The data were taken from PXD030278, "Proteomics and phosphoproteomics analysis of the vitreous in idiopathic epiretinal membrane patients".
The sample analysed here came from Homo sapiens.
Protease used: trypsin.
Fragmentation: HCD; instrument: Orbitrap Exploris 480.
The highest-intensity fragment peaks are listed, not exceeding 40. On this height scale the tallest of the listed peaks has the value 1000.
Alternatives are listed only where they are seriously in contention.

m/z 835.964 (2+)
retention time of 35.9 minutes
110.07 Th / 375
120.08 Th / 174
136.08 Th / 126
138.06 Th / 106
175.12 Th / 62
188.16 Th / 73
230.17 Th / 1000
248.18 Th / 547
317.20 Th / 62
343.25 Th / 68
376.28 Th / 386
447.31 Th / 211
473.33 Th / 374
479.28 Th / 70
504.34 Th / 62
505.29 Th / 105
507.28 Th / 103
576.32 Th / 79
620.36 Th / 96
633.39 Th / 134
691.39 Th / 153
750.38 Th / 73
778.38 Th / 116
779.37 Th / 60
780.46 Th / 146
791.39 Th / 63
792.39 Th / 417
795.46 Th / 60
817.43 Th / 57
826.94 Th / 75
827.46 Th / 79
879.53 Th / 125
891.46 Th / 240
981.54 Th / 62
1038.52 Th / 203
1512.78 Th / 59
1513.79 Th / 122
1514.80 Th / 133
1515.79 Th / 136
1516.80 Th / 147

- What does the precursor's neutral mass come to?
  1669.913 Da, which is the difference m/z − 1.00728 multiplied by 2.

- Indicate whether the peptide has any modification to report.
  Yes. To report: a TMT 6/10/11-plex tag on the N-terminus and a TMT 6/10/11-plex tag on K11.

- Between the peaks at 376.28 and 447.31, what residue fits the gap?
  A gap of 71.03 fits alanine (A), residue mass 71.04.

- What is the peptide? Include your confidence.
  [+229.1629]-SSTATDVFWAK[+229.1629]
Confidence in the match: confident

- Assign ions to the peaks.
  120.08: Imm-F, 230.17: cleaved tag, 317.20: b1, 376.28: y1, 447.31: y2, 576.32: b4, 633.39: y3, 780.46: y4, 792.39: b6, 879.53: y5, 891.46: b7, 1038.52: b8

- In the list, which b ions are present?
  b1, b4, b6, b7 and b8.